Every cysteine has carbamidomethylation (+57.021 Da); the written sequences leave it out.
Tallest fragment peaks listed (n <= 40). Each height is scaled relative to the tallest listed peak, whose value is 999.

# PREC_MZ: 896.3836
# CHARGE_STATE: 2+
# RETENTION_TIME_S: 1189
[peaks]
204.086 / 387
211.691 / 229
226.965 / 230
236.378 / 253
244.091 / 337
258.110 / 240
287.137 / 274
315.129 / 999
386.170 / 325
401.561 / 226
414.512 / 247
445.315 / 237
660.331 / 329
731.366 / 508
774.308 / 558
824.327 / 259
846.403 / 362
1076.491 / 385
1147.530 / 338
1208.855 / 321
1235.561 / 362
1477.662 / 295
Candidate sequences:
* AGGEAGDSATEDAGAANAEK [strong]
Modified residues: none; Monoisotopic mass: 1790.7555 Da; Precursor mass error: -1.6 ppm; Protein: WD domain, G-beta repeat-containing protein (TGGT1_254480, S7UMW1); Protein's organism: Toxoplasma gondii; Order taken from the database: A1-E4, G6-S8, T10-E11, G14-K20
Ion assignments: 660.33 -> y7+, 731.37 -> y8+, 846.40 -> y9+, 1076.49 -> y11+, 1147.53 -> y12+, 1477.66 -> y16+, 315.13 -> b4+, 386.17 -> b5+, 287.14 -> a4+, 258.11 -> internal GEA

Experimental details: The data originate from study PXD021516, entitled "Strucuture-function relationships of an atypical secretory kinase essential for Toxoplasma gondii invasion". Sample from Toxoplasma gondii GT1. The digestion used trypsin. Data acquired on Q Exactive Plus.